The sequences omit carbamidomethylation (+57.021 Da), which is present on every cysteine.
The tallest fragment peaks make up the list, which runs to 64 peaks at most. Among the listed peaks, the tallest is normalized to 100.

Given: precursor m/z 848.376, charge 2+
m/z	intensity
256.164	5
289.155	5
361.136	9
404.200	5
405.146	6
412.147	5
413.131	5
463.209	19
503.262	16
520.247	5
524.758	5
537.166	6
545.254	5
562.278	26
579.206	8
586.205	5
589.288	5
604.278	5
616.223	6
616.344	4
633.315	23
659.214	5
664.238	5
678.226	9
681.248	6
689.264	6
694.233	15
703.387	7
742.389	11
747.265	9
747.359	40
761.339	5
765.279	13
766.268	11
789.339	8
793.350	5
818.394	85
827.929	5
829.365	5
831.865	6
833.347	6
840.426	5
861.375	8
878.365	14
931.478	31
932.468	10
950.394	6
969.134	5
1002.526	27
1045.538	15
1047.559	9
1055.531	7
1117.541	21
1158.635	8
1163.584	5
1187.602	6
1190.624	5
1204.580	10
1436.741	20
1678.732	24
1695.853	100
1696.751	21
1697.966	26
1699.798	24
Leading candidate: TGSN[+0.9840]MSDALANAVCQR, strong, 95%
Modified residues: deamidation on N4
Chemical formula: C65H110N22O27S2
Calculated monoisotopic mass: 1694.7352 Da
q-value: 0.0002
From protein: LIM and senescent cell antigen-like-containing domain protein 2 (LIMS2, Q7Z4I7)
Position in protein: 2-17
Taxon: Homo sapiens
Marked peaks: 256.164 (int ALA), 361.136 (b4+), 405.146 (int MSDA), 463.209 (y3+), 545.254 (y4-NH3+), 562.278 (y4+), 579.206 (b6+), 633.315 (y5+), 694.233 (b7+), 747.265 (b8-H2O+), 747.359 (y6+), 765.279 (b8+), 789.339 (y15-NH3++), 818.394 (y7+), 878.365 (b9+), 931.478 (y8+), 1002.526 (y9+), 1117.541 (y10+), 1204.580 (y11+)

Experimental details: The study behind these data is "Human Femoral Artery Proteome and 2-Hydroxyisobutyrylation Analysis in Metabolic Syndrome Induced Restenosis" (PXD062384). Species of origin: Homo sapiens. Enzyme: trypsin. Instrument = timsTOF Pro. These are deconvoluted peaks, so an ion of higher charge, the precursor included, can appear at its 1+ m/z.